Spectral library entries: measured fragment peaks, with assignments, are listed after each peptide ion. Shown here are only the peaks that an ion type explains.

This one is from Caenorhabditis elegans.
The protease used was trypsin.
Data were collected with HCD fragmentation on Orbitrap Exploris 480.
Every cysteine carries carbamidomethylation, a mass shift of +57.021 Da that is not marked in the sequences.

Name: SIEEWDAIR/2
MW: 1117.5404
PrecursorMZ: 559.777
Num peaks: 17
159.09 4 Imm-W
173.13 100 a2
175.12 17 y1
201.12 25 b2
231.10 4 EE-CO internal
241.08 4 EE-H2O internal
259.09 4 EE internal
288.20 4 y2
322.16 4 y5-NH3++
330.16 4 b3
359.24 12 y3
459.21 2 b4
474.27 13 y4
660.34 26 y5
789.39 23 y6
900.42 7 y7-H2O
918.43 69 y7
Reliability: 99%

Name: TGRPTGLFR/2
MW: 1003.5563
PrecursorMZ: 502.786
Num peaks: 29
120.08 21 Imm-F
131.08 4 a2
157.11 3 y1-H2O
158.09 13 y1-NH3
159.07 12 b2
175.12 52 y1
287.18 6 a3
298.15 15 b3-NH3
305.16 12 y2-NH3
315.18 40 b3
322.19 2 y2
345.70 18 y6++
369.21 2 PTGL internal
415.24 12 y7-NH3++
452.26 4 y8++
492.29 6 y4
493.78 14 p-H2O++
494.27 18 p-NH3++
570.29 6 b6
593.34 7 y5
655.38 11 a7
672.37 3 y6-H2O
673.37 4 y6-NH3
683.38 36 b7
690.39 100 y6
802.45 16 a8
829.47 7 y7-NH3
830.45 28 b8
886.48 5 y8-NH3
Reliability: 99%

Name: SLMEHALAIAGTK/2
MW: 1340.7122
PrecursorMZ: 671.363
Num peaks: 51
129.10 23 y1-H2O
130.09 19 y1-NH3
147.11 34 y1
173.13 100 a2
201.12 79 b2
209.10 7 HA internal
230.15 6 y2-H2O
233.10 5 ME-CO internal
248.16 24 y2
256.17 6 ALA internal
261.09 19 ME internal
267.11 9 EH internal
305.18 42 y3
314.15 4 b3-H2O
320.14 4 EHA-H2O internal
332.16 17 b3
338.14 5 EHA internal
376.22 44 y4
393.22 6 HALA internal
398.15 10 MEH internal
432.26 4 y9-H2O++
441.26 81 y9++
461.21 7 b4
469.18 6 MEHA internal
489.30 24 y5
496.78 19 y10-H2O++
505.78 24 y10++
560.34 33 y6
562.30 5 y11-H2O++
570.27 27 a5
571.30 86 y11++
598.26 24 b5
627.85 17 y12++
641.31 9 a6
662.35 28 p-H2O++
669.30 37 b6
673.42 55 y7
726.45 4 y8-H2O
744.46 87 y8
754.39 5 a7
782.39 29 b7
825.43 4 a8
853.42 52 b8
864.48 5 y9-NH3
881.51 91 y9
966.50 25 b9
992.54 5 y10-H2O
1010.55 44 y10
1037.54 10 b10
1094.57 9 b11
1141.60 40 y11
Reliability: 99%